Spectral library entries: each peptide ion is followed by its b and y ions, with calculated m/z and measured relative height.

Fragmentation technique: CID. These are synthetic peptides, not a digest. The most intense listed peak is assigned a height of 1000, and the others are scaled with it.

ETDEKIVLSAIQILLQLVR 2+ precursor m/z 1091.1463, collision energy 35
(346.124 : 8) (b3)
(387.271 : 77) (y3)
(475.167 : 42) (b4)
(508.269 : 4) (b9^2+)
(515.330 : 180) (y4)
(543.787 : 9) (b10^2+)
(548.366 : 11) (y9^2+)
(600.330 : 23) (b11^2+)
(603.262 : 78) (b5)
(627.401 : 14) (y11^2+)
(628.414 : 295) (y5)
(664.359 : 7) (b12^2+)
(716.346 : 285) (b6)
(720.901 : 14) (b13^2+)
(733.477 : 21) (y13^2+)
(741.498 : 292) (y6)
(777.443 : 13) (b14^2+)
(815.415 : 236) (b7)
(854.582 : 336) (y7)
(918.588 : 182) (y16^2+)
(928.499 : 293) (b8)
(954.556 : 10) (b17^2+)
(982.641 : 450) (y8)
(1015.531 : 150) (b9)
(1026.625 : 112) (y18^2+)
(1095.725 : 185) (y9)
(1166.762 : 418) (y10)
(1199.652 : 131) (b11)
(1253.794 : 1000) (y11)
(1327.710 : 100) (b12)
(1366.878 : 813) (y12)
(1440.794 : 90) (b13)
(1465.946 : 840) (y13)
(1553.879 : 127) (b14)
(1579.031 : 298) (y14)
(1666.963 : 75) (b15)
(1707.125 : 18) (y15)
(1795.021 : 35) (b16)
(1836.168 : 2) (y16)
(1908.105 : 28) (b17)

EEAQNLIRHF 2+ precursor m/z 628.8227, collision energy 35
(259.092 : 28) (b2)
(303.145 : 160) (y2)
(330.130 : 21) (b3)
(343.211 : 2) (y5^2+)
(400.232 : 27) (y6^2+)
(458.188 : 47) (b4)
(459.246 : 388) (y3)
(464.262 : 113) (y7^2+)
(477.754 : 19) (b8^2+)
(499.780 : 446) (y8^2+)
(546.283 : 1000) (b9^2+)
(564.301 : 148) (y9^2+)
(572.231 : 367) (b5)
(572.330 : 367) (y4)
(685.315 : 139) (b6)
(685.414 : 139) (y5)
(798.399 : 31) (b7)
(799.457 : 230) (y6)
(927.516 : 53) (y7)
(954.500 : 233) (b8)
(998.553 : 38) (y8)
(1091.559 : 59) (b9)
(1127.596 : 1) (y9)

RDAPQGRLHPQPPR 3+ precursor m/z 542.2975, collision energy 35
(172.090 : 2) (b3^2+)
(175.119 : 14) (y1)
(185.116 : 2) (y3^2+)
(249.145 : 2) (y4^2+)
(272.135 : 51) (b2)
(272.172 : 51) (y2)
(297.672 : 18) (y5^2+)
(313.156 : 3) (b6^2+)
(343.172 : 13) (b3)
(366.201 : 6) (y6^2+)
(369.224 : 46) (y3)
(391.207 : 46) (b7^2+)
(422.743 : 11) (y7^2+)
(440.225 : 8) (b4)
(447.749 : 15) (b8^2+)
(497.283 : 12) (y4)
(516.278 : 1000) (b9^2+)
(529.304 : 20) (y9^2+)
(564.805 : 15) (b10^2+)
(568.284 : 15) (b5)
(593.334 : 5) (y10^2+)
(594.336 : 115) (y5)
(625.305 : 10) (b6)
(628.834 : 154) (b11^2+)
(641.860 : 75) (y11^2+)
(677.360 : 288) (b12^2+)
(677.379 : 288) (y12^2+)
(725.887 : 55) (b13^2+)
(731.395 : 31) (y6)
(734.892 : 85) (y13^2+)
(781.406 : 3) (b7)
(844.479 : 39) (y7)
(894.490 : 1) (b8)
(1000.580 : 1) (y8)
(1031.549 : 1) (b9)
(1057.601 : 1) (y9)
(1128.602 : 1) (b10)
(1282.713 : 1) (y11)